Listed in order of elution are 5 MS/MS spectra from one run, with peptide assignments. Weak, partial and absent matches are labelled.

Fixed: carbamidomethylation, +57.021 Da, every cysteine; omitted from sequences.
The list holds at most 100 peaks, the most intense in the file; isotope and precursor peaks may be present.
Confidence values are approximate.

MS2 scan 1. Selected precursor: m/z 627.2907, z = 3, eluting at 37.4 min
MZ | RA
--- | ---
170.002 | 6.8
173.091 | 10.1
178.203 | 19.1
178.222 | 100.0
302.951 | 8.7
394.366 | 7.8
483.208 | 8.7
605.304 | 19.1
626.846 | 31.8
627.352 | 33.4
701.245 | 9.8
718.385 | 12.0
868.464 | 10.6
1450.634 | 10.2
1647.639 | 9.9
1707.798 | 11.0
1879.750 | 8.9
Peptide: TAEQSCDQK(+114.04)LTNTNR (60%)
Fragment matches:
605.304,y5
718.385,y6
1707.798,y13
173.091,b2

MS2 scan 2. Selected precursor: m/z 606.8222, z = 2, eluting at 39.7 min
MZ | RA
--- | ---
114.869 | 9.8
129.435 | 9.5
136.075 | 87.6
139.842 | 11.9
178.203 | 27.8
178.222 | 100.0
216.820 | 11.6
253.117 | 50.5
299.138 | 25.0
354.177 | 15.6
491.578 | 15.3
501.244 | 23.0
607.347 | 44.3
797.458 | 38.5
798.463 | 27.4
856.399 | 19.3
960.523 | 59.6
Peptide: KK(+114.04)ANLQYYA (50%); K(+114.04)KANLQYYA (35%)
Organism: Homo sapiens
Fragment matches for the leading candidate:
136.075,imm(Y)
960.523,b7
253.117,y2
797.458,b6
798.463,b6 isotope

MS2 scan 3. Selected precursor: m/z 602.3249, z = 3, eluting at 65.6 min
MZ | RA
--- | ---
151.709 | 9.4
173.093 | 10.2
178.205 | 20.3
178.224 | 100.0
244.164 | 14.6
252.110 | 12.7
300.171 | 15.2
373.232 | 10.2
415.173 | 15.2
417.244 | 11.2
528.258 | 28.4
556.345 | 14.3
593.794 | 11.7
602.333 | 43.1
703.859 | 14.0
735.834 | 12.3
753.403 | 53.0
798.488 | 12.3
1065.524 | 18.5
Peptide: LWVVK(+114.04)FDKEEEIR (85%)
Molecular formula: C83H129N21O24; Calculated mass: 1803.9519 Da; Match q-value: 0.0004; Organism: Homo sapiens; Order not fixed by the main ion series: L1-W2, V3-K5, F6-E10, E11-R13
Fragment matches:
753.403,y11^2+
1065.524,y8
300.171,b2
417.244,y3

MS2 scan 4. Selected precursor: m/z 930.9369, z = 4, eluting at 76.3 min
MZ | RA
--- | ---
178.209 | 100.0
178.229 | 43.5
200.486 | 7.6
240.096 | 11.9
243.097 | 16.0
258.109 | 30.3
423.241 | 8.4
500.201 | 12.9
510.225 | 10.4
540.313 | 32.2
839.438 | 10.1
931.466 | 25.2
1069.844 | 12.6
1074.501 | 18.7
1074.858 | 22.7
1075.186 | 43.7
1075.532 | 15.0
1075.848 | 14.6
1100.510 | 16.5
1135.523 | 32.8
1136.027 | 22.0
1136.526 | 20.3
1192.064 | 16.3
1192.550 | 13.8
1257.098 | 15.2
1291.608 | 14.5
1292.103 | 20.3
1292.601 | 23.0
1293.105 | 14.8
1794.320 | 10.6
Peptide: (+42.01)-AEQEPTAEQLAQIAAENEEDEHSVNYK(+114.04)PPAQK (60%)
Fragment matches:
1135.523,y19^2+
540.313,y5
1292.601,y22^2+ 2nd isotope
1136.027,y19^2+ isotope
1292.103,y22^2+ isotope
1136.526,y19^2+ 2nd isotope
1074.501,y28^3+
1192.064,y20^2+
243.097,b2
1293.105,y22^2+ 3rd isotope
1291.608,y22^2+
1192.550,b11-18
500.201,b4

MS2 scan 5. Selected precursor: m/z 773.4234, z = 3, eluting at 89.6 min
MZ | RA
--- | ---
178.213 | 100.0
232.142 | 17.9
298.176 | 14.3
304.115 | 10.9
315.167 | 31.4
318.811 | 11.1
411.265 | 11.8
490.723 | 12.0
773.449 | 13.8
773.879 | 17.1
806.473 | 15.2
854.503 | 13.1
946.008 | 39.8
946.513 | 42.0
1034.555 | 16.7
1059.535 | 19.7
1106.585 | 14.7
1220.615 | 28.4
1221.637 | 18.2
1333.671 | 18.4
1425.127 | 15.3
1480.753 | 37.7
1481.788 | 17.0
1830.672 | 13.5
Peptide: ISNIPSLIFLDATTGK(+114.04)VVCR (90%)
Molecular formula: C102H172N28O31S; Calculated mass: 2317.2464 Da; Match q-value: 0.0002; Organism: Homo sapiens; Order not fixed by the main ion series: I1-N3, P5-I8, D11-A12, T13-R20
Fragment matches:
946.513,y16^2+ isotope
946.008,y16^2+
1480.753,y12
315.167,b3
1220.615,y10
1333.671,y11
1034.555,y8
298.176,internal-IPS

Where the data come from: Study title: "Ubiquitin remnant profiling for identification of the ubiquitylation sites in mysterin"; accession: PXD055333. Derived from Homo sapiens. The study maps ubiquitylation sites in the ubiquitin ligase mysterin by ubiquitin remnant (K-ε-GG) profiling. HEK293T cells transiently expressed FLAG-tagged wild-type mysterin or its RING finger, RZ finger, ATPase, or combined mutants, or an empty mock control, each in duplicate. Recorded for this sample: strain: HEK293T; material: cells; genotype: mysterin RZ finger mutant (H4509A) overexpression; extract: K-ε-GG ubiquitin remnant peptide enrichment. enzyme=trypsin. Fragmentation by HCD; spectra measured on Orbitrap Fusion Lumos.